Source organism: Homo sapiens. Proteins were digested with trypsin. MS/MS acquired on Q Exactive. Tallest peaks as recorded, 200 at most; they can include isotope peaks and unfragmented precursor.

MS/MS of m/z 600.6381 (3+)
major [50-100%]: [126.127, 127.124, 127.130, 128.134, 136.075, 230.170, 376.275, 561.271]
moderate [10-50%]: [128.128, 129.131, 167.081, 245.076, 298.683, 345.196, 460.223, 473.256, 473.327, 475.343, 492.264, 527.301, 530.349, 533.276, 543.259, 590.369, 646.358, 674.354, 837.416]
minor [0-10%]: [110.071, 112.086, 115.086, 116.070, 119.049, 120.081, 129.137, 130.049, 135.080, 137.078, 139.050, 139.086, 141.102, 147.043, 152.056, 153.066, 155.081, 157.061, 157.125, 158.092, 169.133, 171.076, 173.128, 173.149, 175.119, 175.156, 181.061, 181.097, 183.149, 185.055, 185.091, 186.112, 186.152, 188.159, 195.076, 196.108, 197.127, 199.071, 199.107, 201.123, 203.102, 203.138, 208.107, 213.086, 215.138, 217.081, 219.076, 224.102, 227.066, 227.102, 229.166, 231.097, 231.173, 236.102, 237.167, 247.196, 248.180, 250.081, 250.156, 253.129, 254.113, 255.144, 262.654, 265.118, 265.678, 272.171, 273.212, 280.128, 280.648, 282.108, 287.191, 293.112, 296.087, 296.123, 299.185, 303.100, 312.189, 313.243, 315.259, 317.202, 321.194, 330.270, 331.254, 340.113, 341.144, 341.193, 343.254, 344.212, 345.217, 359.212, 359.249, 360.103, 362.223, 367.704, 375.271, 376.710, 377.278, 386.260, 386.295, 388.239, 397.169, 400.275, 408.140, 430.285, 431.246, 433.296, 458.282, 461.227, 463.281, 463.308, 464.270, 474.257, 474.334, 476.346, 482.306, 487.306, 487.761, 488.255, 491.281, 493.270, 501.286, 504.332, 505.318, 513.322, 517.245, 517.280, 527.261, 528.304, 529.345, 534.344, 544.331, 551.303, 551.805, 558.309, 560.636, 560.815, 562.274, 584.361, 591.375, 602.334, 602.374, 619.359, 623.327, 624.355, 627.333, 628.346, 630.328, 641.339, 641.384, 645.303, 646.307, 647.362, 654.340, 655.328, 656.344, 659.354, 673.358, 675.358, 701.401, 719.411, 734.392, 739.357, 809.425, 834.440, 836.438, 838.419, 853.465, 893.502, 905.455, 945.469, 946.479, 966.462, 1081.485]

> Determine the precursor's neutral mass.
Taking the proton mass 1.00728 off the m/z and then multiplying by 3 gives 1798.892 Da.

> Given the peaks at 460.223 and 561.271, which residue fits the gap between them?
The two peaks differ by 101.048; this matches threonine (T), residue mass 101.048.

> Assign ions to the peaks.
y1 +K[TMT6plex] 376.275 | y2 +V 475.343 | y3 +D 590.369 | y4 +E 719.411 | y5 +D 834.440 | b1 +[TMT6plex]-D 345.196 | b2 +D 460.223 | b3 +T 561.271 | b4 +I 674.354 | b5 +Y 837.416 | b6 +E 966.462 | b7 +D 1081.485 | y1-17 359.249 | y4-18 701.401 | y6-18 945.469 | b3-18 543.259 | b4-18 656.344 | a1 317.202 | a3 533.276 | a4 646.358 | a5 809.425 | TI-18 internal 197.127 | DT-18 internal 199.071 | TI internal 215.138 | DT internal 217.081 | ED-18 internal 227.066 | ED internal 245.076 | YE-28 internal 265.118 | YE internal 293.112 | DED internal 360.103 | YED internal 408.140 | imm Y 136.075 | cleaved tag 230.170 | tag reporter 126.127 | tag reporter 127.124 | tag reporter 127.130 | tag reporter 128.128 | tag reporter 128.134 | tag reporter 129.131 | tag reporter 129.137 | imm Y M+1 137.078 | cleaved tag M+1 231.173 | y1 M+1 377.278 | b2 M+1 461.227 | y2 M+1 476.346 | b3 M+1 562.274 | y3 M+1 591.375 | a4 M+1 647.362 | b4 M+1 675.358 | b5 M+1 838.419 | y6-18 M+1 946.479

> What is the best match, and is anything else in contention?
[TMT6plex]-DDTIYEDEDVK[TMT6plex]
Est. probability: 99%

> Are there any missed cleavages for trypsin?
No site was missed.